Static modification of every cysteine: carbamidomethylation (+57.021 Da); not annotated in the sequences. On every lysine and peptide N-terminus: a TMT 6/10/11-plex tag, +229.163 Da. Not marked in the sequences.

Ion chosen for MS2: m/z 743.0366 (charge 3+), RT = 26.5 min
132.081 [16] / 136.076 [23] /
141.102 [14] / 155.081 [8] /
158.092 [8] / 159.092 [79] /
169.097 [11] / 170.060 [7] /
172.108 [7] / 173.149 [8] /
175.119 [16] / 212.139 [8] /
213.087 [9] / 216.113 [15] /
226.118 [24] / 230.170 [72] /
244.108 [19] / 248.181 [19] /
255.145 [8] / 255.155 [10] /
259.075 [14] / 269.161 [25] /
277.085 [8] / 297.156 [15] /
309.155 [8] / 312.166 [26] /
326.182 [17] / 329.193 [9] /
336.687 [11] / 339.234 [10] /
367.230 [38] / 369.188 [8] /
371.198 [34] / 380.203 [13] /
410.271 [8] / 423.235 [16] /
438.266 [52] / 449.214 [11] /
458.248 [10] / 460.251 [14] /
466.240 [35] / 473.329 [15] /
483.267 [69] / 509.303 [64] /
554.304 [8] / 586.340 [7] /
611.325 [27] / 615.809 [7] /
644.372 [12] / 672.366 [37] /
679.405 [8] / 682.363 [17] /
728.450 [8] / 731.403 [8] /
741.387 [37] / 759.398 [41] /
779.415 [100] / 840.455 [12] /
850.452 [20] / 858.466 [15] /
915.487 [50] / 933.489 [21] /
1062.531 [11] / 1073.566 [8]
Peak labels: 175.119 [y1 +R], 329.193 [y3 +PG], 483.267 [y5 +PG], 554.304 [y6 +A], 611.325 [y7 +G], 682.363 [y8 +A], 779.415 [y9 +P], 850.452 [y10 +A], 367.230 [b1 +H], 438.266 [b2 +A], 509.303 [b3 +A], 255.155 [b3++], 672.366 [b4 +Y], 336.687 [b4++], 759.398 [b5 +S], 380.203 [b5++], 858.466 [b6 +V], 915.487 [b7 +G], 458.248 [b7++], 615.809 [b9++ +WE], 158.092 [y1-NH3], 312.166 [y3-NH3], 369.188 [y4-NH3], 466.240 [y5-NH3], 933.489 [y11-CH4SO], 1062.531 [y12-CH4SO], 741.387 [b5-H2O], 371.198 [b5-H2O++], 840.455 [b6-H2O], 339.234 [a1], 410.271 [a2], 644.372 [a4], 731.403 [a5], 141.102 [int AP-CO], 155.081 [int PG], 169.097 [int AP], 216.113 [int GW-CO], 226.118 [int PAG], 244.108 [int GW], 259.075 [int EM(+15.99)-H2O], 277.085 [int EM(+15.99)], 297.156 [int APAG], 309.155 [int PGPG], 136.076 [immonium Y], 159.092 [immonium W], 230.170 [whole tag]
Ranked matches:
  HAAYSVGWEM(+15.99)APAGAPGPGR | 99%
Elemental formula: C96[13C]4H148N27[15N]O28S; Calculated monoisotopic mass: 2226.0843 Da; Precursor mass error: +1.6 ppm; Bond coverage: 16 of 19; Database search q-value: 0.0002; Protein match: Immunoglobulin superfamily member 8 (Igsf8, A0A8I6ANQ3); Position in protein: 386-405; Organism: Rattus norvegicus; Stretches of unproven order: W8-E9, P16-G17, P18-G19

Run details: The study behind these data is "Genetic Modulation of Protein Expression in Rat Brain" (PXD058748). In terms of species, the sample is from Rattus norvegicus. Protease used: trypsin. The measurements used Orbitrap Fusion as the mass spectrometer and HCD for fragmentation.